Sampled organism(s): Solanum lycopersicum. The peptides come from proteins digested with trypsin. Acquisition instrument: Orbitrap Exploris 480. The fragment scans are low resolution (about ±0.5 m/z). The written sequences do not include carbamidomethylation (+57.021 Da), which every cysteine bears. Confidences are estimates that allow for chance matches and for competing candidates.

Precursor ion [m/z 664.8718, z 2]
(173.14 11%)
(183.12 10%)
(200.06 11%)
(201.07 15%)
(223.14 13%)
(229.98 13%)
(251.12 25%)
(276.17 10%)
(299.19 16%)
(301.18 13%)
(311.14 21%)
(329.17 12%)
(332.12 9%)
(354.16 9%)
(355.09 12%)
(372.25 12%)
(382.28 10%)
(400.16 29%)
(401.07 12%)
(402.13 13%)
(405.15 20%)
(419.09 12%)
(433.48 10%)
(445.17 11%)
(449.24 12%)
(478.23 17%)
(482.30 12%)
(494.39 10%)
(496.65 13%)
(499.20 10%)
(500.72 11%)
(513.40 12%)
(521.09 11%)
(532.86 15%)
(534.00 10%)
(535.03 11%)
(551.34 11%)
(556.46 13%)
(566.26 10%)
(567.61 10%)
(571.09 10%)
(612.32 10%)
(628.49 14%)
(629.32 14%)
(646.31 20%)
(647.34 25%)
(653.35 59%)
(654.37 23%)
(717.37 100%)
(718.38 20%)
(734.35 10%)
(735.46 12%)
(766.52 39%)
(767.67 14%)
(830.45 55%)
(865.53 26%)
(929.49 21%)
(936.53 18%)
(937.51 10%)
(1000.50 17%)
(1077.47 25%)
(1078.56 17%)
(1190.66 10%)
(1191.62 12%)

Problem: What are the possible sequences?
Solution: VTQAVLPGM(ox)IQR
Match confidence: fairly confident
Other possibilities: VTQAVLP(ox)GMIQR (doubtful)
Same sequence; the site is what is uncertain.

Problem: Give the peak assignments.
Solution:
717.37 → y6
830.45 → y7 +L
929.49 → y8 +V
1000.50 → y9 +A
500.72 → y9^2
201.07 → b2 +VT
329.17 → b3 +Q
400.16 → b4 +A
499.20 → b5 +V
612.32 → b6 +L
766.52 → b8 +PG
183.12 → b2-H2O
311.14 → b3-H2O
482.30 → b5-NH3
173.14 → a2
301.18 → a3
372.25 → a4
718.38 → y6 M+1
767.67 → b8 M+1

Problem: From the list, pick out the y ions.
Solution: y6, y7, y8 and y9.